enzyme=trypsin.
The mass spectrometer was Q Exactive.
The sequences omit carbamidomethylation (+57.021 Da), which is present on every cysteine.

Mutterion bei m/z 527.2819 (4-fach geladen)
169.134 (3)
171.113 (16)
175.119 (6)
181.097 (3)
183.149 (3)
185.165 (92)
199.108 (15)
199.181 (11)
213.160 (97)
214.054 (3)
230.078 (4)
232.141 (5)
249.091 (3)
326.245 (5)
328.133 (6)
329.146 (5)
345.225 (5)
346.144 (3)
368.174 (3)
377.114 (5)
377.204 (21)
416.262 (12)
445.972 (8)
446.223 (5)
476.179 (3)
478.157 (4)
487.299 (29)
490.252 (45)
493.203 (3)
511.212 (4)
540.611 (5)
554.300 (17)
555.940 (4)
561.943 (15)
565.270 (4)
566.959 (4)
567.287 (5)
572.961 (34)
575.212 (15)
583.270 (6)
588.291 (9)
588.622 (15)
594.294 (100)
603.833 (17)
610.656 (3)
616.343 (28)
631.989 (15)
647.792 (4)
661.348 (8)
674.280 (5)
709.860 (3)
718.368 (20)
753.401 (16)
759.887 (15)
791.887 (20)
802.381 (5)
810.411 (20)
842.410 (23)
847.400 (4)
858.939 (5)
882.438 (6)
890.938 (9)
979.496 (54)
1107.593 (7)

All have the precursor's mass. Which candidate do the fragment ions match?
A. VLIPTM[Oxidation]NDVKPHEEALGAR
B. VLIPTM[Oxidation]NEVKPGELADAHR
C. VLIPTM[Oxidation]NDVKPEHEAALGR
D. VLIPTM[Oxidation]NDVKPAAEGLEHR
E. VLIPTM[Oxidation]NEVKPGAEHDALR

Candidate C.

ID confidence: confident, 99%
Peak assignments: y16³⁺ at 594.294, b2 at 213.160, a2 at 185.165, y9 at 979.496, y9²⁺ at 490.252, y5 at 487.299, y6 at 616.343, y15²⁺ at 842.410, y7²⁺ at 377.204, y14²⁺ at 791.887, b14²⁺ at 810.411, y13²⁺ at 718.368, y11²⁺ at 603.833, y10²⁺ at 554.300, internal LG at 171.113, y7 at 753.401, internal PTM[Oxidation]ND at 575.212, y15³⁺ at 561.943, internal PT at 199.108, y14-CH4SO²⁺ at 759.887, y17³⁺ at 631.989, y4 at 416.262, y16²⁺ at 890.938, y16⁴⁺ at 445.972, y12²⁺ at 661.348, y10 at 1107.593, y8 at 882.438, y1 at 175.119, internal PTM[Oxidation]-H2O at 328.133, y16⁴⁺ 13C at 446.223, b14³⁺ at 540.611, y16-CH4SO²⁺ at 858.939, internal M[Oxidation]ND at 377.114, internal PTM[Oxidation]NDV at 674.280, y2 at 232.141, internal NDV at 329.146, b3 at 326.245, y3 at 345.225, internal TM[Oxidation]ND at 478.157, internal ND at 230.078, internal PTM[Oxidation] at 346.144, internal TM[Oxidation] at 249.091, internal M[Oxidation]NDV at 476.179, y13-NH3²⁺ at 709.860, internal PT-H2O at 181.097, internal PEHE at 493.203